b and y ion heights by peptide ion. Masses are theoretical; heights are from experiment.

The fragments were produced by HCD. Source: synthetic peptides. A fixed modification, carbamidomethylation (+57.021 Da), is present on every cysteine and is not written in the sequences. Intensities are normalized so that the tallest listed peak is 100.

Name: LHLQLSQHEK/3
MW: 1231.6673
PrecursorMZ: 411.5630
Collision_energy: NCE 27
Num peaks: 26
147.113 8 y1+
207.111 5 y3++
246.650 4 b4++
251.150 100 b2+
271.140 1 y4++
276.155 14 y2+
303.192 1 b5++
314.656 12 y5++
346.708 6 b6++
364.234 27 b3+
371.198 6 y6++
413.214 38 y3+
435.227 7 y7++
479.267 3 b8++
491.769 39 y8++
492.293 69 b4+
541.273 19 y4+
543.788 4 b9++
560.299 53 y9++
605.377 15 b5+
628.305 64 y5+
692.409 2 b6+
741.389 44 y6+
820.468 3 b7+
869.448 8 y7+
982.532 3 y8+

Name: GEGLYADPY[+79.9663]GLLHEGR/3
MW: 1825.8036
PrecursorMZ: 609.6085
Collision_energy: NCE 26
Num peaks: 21
175.119 1 y1+
187.071 18 b2+
232.140 4 y2+
244.093 25 b3+
357.177 8 b4+
361.183 3 y3+
498.242 8 y4+
520.240 6 b5+
561.261 100 y9++
591.277 2 b6+
611.326 4 y5+
618.774 47 y10++
654.293 51 y11++
724.410 1 y6+
735.824 75 y12++
781.432 6 y7+
792.366 4 y13++
820.877 23 y14++
1024.461 2 y8+
1121.514 10 y9+
1236.541 3 y10+

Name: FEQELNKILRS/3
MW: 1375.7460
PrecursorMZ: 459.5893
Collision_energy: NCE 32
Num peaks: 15
262.151 21 y2+
277.118 33 b2+
308.711 10 y5++
365.732 16 y6++
375.235 82 y3+
405.177 6 b3+
422.274 15 y7++
486.795 15 y8++
488.319 100 y4+
550.825 28 y9++
615.346 51 y10++
616.414 52 y5+
730.457 90 y6+
843.541 55 y7+
972.584 40 y8+

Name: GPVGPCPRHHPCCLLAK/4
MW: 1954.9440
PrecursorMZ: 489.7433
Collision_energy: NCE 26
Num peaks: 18
147.113 4 y1+
155.081 22 b2+
218.150 2 y2+
254.150 4 b3+
311.171 2 b4+
431.220 27 y7++
479.737 1 b9++
499.749 3 y8++
548.267 6 b10++
549.267 23 y13+++
568.279 100 y9++
601.297 78 y15+++
694.856 4 y11++
764.379 2 y6+
774.871 1 y12++
823.397 2 y13++
851.908 2 y14++
861.432 7 y7+

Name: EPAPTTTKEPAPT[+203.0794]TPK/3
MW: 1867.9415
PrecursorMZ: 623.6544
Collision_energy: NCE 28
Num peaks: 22
147.113 6 y1+
227.103 12 b2+
244.166 80 y2+
298.140 8 b3+
345.213 15 y3+
373.700 12 y5++
413.719 20 b8++
457.745 25 y7++
562.285 9 b11++
636.838 12 y10++
649.340 2 y4+
687.362 12 y11++
737.885 16 y12++
746.393 100 y5+
786.412 55 y13++
817.430 9 y6+
821.930 20 y14++
826.430 15 b8+
914.483 51 y7+
955.473 9 b9+
1043.526 7 y8+
1272.668 2 y10+

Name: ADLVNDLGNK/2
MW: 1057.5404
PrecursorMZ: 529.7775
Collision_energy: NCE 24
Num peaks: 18
147.113 3 y1+
187.071 13 b2+
261.156 3 y2+
300.155 45 b3+
318.177 10 y3+
380.203 2 y7++
399.224 13 b4+
431.261 8 y4+
436.745 25 y8++
494.259 3 y9++
513.267 2 b5+
546.288 10 y5+
628.294 2 b6+
660.331 100 y6+
741.378 2 b7+
759.400 55 y7+
872.484 20 y8+
987.511 3 y9+

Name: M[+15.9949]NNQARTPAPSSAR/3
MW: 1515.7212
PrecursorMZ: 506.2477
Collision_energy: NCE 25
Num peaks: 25
175.119 1 y1+
259.140 49 y5++
262.086 17 b2+
333.188 2 y3+
343.185 15 y7++
366.166 10 b6++
376.129 6 b3+
393.709 2 y8++
416.690 25 b7++
420.220 7 y4+
465.217 4 b8++
471.759 18 y9++
500.735 29 b9++
504.187 7 b4+
507.278 45 y10++
517.273 100 y5+
571.307 36 y11++
575.224 2 b5+
588.310 11 y6+
628.329 62 y12++
685.363 53 y7+
731.325 2 b6+
786.410 4 y8+
832.373 8 b7+
1000.463 8 b9+

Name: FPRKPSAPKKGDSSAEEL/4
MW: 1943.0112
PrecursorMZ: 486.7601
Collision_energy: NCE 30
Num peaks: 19
132.102 55 y1+
261.145 3 y2+
357.208 2 b6++
392.727 12 b7++
441.253 1 b8++
466.261 2 b13+++
495.272 8 b14+++
505.301 3 b9++
518.951 63 b15+++
529.325 3 b4+
561.965 100 b16+++
599.655 13 y17+++
604.979 69 b17+++
655.372 4 b12++
698.888 4 b13++
742.404 7 b14++
777.923 17 b15++
784.446 8 b7+
842.444 17 b16++

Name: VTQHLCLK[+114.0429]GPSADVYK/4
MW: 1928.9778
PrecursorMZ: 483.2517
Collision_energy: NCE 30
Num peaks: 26
147.113 23 y1+
201.123 14 b2+
310.176 22 y2+
390.200 30 y7++
409.245 15 y3+
418.711 11 y8++
466.241 6 b4+
524.271 20 y4+
539.780 18 y9++
547.792 3 b8++
576.303 9 b9++
577.294 5 y14+++
579.325 4 b5+
595.309 29 y5+
596.322 14 y10++
610.977 20 y15+++
676.337 10 y11++
682.341 35 y6+
732.879 7 y12++
739.356 7 b6+
761.378 8 b13++
779.393 55 y7+
801.409 24 y13++
836.415 100 y8+
852.440 3 b7+
1078.553 8 y9+

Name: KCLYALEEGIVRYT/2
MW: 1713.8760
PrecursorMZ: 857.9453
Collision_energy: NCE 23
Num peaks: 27
120.066 7 y1+
283.129 6 y2+
289.133 38 b2+
402.217 39 b3+
419.227 5 y7++
439.230 47 y3+
538.298 35 y4+
565.280 33 b4+
636.317 35 b5+
651.382 13 y5+
708.404 60 y6+
716.884 88 b12++
749.401 47 b6+
793.898 42 y13++
798.416 100 b13++
837.446 44 y7+
878.444 30 b7+
966.489 69 y8+
1007.487 27 b8+
1064.508 12 b9+
1079.573 56 y9+
1150.610 61 y10+
1177.592 16 b10+
1276.661 14 b11+
1313.674 38 y11+
1426.758 28 y12+
1586.788 6 y13+

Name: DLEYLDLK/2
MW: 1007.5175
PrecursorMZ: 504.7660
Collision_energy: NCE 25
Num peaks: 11
147.113 4 y1+
229.118 52 b2+
260.197 17 y2+
358.161 14 b3+
375.224 12 y3+
447.253 3 y7++
488.308 13 y4+
521.224 5 b4+
634.308 3 b5+
651.371 53 y5+
780.414 100 y6+

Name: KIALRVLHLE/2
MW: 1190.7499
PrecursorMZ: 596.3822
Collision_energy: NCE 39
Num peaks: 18
148.060 33 y1+
242.186 12 b2+
261.145 41 y2+
313.223 2 b3+
397.784 4 b7++
398.203 35 y3+
466.314 92 b8++
475.793 2 y8++
511.287 4 y4+
522.856 14 b9++
582.409 22 b5+
610.356 2 y5+
681.477 16 b6+
794.561 41 b7+
879.541 14 y7+
931.620 39 b8+
950.578 100 y8+
1063.662 35 y9+

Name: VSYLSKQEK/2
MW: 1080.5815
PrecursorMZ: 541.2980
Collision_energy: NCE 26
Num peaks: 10
147.113 27 y1+
187.108 27 b2+
350.171 18 b3+
448.248 82 y7++
491.764 100 y8++
619.341 64 y5+
732.425 45 y6+
895.488 45 y7+
935.483 18 b8+
982.520 18 y8+

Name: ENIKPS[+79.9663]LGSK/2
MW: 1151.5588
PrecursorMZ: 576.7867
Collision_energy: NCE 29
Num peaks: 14
147.113 37 y1+
234.145 14 y2+
244.093 100 b2+
291.166 20 y3+
357.177 30 b3+
398.702 8 y7++
404.250 14 y4+
455.244 7 y8++
485.272 8 b4+
512.265 13 y9++
571.249 6 y5+
668.302 45 y6+
796.396 34 y7+
909.481 18 y8+